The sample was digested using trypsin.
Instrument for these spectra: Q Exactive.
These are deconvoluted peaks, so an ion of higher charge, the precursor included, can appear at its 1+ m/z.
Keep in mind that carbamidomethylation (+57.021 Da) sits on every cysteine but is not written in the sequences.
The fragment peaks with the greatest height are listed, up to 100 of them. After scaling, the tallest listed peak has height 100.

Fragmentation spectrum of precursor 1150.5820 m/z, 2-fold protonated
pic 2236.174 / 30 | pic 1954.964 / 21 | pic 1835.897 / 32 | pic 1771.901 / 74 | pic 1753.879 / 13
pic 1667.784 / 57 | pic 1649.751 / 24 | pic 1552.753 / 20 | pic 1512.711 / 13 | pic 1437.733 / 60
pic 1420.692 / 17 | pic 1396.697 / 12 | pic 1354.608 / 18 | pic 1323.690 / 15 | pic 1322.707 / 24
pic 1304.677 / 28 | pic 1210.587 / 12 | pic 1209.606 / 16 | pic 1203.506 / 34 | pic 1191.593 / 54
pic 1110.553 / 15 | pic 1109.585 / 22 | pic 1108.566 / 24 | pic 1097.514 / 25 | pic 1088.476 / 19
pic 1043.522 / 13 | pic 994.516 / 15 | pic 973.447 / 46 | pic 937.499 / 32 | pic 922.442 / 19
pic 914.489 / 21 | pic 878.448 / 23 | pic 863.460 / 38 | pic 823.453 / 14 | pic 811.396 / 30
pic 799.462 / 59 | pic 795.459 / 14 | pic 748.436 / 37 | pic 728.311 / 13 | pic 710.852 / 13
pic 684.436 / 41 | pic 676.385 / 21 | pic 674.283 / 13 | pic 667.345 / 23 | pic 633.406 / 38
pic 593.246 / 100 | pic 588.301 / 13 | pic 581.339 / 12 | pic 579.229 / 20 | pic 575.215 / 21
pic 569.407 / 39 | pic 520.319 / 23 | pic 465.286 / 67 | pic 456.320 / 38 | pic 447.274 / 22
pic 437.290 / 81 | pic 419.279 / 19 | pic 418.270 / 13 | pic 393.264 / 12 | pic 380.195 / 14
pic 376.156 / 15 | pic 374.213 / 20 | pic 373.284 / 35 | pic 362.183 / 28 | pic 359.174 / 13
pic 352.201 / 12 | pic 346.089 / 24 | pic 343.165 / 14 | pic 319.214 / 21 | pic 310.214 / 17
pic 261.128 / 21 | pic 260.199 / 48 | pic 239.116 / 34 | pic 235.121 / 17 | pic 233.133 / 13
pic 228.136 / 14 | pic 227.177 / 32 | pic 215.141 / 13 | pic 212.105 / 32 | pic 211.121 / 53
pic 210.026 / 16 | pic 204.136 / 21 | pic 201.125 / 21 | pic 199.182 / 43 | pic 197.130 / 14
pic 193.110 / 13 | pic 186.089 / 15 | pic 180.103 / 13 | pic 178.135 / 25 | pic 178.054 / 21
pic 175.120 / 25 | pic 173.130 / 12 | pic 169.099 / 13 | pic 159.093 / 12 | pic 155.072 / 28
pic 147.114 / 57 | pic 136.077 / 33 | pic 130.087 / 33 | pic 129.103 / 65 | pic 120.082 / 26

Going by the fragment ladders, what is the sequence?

Neutral mass 2299.149 Da (precursor m/z 1150.5820, 2+).

y ions in order from the C-terminus, measured from water plus a proton (19.018):
y1 147.114: +128.096 = K
y2 260.199: +113.085 = L/I
y3 373.284: +113.085 = L/I
y4 520.319: +147.035 = M(+15.99)
y5 633.406: +113.087 = L/I
y6 748.436: +115.030 = D
y7 863.460: +115.024 = perhaps D
y 1835.897: +972.437 = a gap (residues unknown)
Remaining mass between the last y ion and MH+: 464.26 = a gap (residues unknown)

Reading from the N-terminal end, the b series starts at a proton (1.007):
b2 227.177: +226.170 = perhaps L/I + L/I
b4 465.286: +238.109 = tentatively H + T, order unknown
b6 676.385: +211.099 = tentatively N + P, order unknown
b7 823.453: +147.068 = F
b8 937.499: +114.046 = N
b9 994.516: +57.017 = G
b10 1108.566: +114.050 = N
b11 1209.606: +101.040 = T
b12 1322.707: +113.101 = L/I
b13 1437.733: +115.026 = D
b14 1552.753: +115.020 = perhaps D
b15 1667.784: +115.031 = D

These singly charged ions give only part of the sequence: [226.170][238.109][211.099]FNGNTLD[115.020]DLM[Oxidation]LLK. Read L as L or I.

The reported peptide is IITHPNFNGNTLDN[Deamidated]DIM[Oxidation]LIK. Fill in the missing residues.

226.170 = II (calculated 226.168)
238.109 = TH (calculated 238.107)
211.099 = PN (calculated 211.096)
115.020 = N[Deamidated] (calculated 115.027)
Total: 2299.152 Da calculated, 2299.149 Da from the precursor.

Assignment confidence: very strong
Annotated peaks: 437.290 a4; 1771.901 y16-CH4SO; 465.286 b4; 129.103 y1-H2O; 1437.733 b13; 799.462 y7-CH4SO; 1667.784 b15; 147.114 y1; 1191.593 b11-H2O; 260.199 y2; 199.182 a2; 684.436 y6-CH4SO; 569.407 y5-CH4SO; 863.460 y7; 633.406 y5; 456.320 y4-CH4SO; 748.436 y6; 373.284 y3; 130.087 y1-NH3; 1835.897 y16; 227.177 b2; 937.499 b8; 1304.677 b12-H2O; 120.082 imm. F; 1322.707 b12; 346.089 internal-DN[Deamidated]D; 1108.566 b10; 1649.751 b15-H2O; 520.319 y4; 447.274 b4-H2O; 1954.964 y17-H2O; 676.385 b6; 914.489 y8-CH4SO; 374.213 internal-IM[Oxidation]L; 1552.753 b14; 1420.692 b13-NH3; 310.214 b3-H2O; 1209.606 b11; 376.156 internal-DIM[Oxidation]; 994.516 b9; 795.459 a7; 823.453 b7; 359.174 internal-PNF; 588.301 y10-NH3^2; 710.852 b13-NH3^2; 352.201 internal-ITH